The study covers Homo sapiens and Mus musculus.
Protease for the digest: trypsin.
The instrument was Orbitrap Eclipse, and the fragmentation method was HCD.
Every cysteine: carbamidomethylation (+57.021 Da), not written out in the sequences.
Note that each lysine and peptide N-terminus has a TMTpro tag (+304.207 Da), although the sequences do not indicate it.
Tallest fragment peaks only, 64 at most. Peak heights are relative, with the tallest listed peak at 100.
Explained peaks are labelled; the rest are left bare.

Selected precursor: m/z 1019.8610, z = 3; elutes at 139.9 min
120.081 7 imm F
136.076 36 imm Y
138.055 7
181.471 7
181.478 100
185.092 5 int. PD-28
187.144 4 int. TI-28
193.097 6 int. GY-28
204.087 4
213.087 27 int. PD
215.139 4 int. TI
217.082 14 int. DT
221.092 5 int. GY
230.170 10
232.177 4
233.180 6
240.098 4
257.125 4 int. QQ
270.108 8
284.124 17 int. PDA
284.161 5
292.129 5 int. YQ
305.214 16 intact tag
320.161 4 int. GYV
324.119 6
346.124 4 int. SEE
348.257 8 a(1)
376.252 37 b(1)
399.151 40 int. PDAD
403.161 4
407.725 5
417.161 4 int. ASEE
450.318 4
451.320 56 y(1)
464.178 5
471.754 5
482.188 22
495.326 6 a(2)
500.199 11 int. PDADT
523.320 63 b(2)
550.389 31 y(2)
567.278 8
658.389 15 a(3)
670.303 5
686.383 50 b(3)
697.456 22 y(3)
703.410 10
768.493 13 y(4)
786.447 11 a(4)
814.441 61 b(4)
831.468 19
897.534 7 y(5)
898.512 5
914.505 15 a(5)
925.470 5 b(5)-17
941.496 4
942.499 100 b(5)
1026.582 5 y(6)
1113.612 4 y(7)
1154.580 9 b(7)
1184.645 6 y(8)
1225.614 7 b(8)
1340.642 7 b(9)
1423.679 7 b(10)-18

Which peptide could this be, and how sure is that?
AFYQQPDADTIGYVASEEAFVK (prob. 99%)

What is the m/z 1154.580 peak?
m/z 1154.580 is b(7): the first 7 residues (AFYQQPD), charge 1+.